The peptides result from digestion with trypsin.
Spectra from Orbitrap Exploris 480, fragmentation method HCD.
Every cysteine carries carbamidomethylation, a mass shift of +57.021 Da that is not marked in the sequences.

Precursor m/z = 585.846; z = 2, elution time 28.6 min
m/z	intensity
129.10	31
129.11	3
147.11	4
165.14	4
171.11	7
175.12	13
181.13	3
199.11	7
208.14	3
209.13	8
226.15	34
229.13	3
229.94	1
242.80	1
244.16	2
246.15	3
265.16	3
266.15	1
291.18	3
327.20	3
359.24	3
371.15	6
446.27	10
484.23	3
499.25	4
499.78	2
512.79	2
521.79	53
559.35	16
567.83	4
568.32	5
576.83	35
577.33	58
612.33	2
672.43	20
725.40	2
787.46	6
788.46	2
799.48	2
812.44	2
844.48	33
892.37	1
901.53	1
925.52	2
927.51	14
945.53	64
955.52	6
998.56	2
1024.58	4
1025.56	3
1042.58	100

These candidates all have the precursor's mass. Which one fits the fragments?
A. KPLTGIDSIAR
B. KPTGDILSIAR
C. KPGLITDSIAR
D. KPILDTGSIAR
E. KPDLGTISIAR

Answer: B

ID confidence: 99%
Fragment annotation:
175.12,y1
246.15,y2
359.24,y3
446.27,y4
559.35,y5
672.43,y6
787.46,y7
844.48,y8
945.53,y9
1042.58,y10
521.79,y10++
226.15,b2
327.20,b3
499.25,b5
612.33,b6
812.44,b8
925.52,b9
229.13,y2-NH3
927.51,y9-H2O
1024.58,y10-H2O
512.79,y10-H2O++
208.14,b2-H2O
209.13,b2-NH3
576.83,p-H2O++
577.33,p-NH3++
171.11,int. PT-CO
199.11,int. PT
371.15,int. PTGD
484.23,int. PTGDI
129.11,immonium R